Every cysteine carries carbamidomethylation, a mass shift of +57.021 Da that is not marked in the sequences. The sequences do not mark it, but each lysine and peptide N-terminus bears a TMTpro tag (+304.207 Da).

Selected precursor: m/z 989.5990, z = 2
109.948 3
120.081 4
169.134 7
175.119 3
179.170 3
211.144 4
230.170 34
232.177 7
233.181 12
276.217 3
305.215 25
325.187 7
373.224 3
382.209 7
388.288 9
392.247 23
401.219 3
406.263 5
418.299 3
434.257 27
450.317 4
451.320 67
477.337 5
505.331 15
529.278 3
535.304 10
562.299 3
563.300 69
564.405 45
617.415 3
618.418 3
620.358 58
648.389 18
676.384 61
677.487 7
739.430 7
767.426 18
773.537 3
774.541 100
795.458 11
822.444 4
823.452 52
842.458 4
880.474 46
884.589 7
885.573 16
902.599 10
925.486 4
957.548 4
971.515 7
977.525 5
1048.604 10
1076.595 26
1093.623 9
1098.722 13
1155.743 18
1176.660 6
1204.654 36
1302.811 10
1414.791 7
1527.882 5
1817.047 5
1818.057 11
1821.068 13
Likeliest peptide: EEIFGPVQPILK (near certain)
Chemical formula: C81[13C]14H154N16[15N]4O24
Source protein: Retinaldehyde dehydrogenase 3 (ALDH1A3, P47895)
Protein positions: 410-421
Protein's organism: Homo sapiens
Fragment ions: 451.320 (y1), 564.405 (y2), 677.487 (y3), 774.541 (y4), 902.599 (y5), 1098.722 (y7), 1155.743 (y8), 1302.811 (y9), 434.257 (b1), 563.300 (b2), 676.384 (b3), 823.452 (b4), 880.474 (b5), 977.525 (b6), 1076.595 (b7), 1204.654 (b8), 1414.791 (b10), 1527.882 (b11), 885.573 (y5-NH3), 406.263 (a1), 535.304 (a2), 648.389 (a3), 795.458 (a4), 1048.604 (a7), 1176.660 (a8), 211.144 (int. PI), 325.187 (int. PVQ), 382.209 (int. GPVQ), 401.219 (int. FGPV), 120.081 (Imm-F), 305.215 (cleaved tag)

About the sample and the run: Experimental condition: organism: Homo sapiens; influenza A virus; strain: A549; material: cells; fraction: F13. The protease here was trypsin. Fragmented using HCD.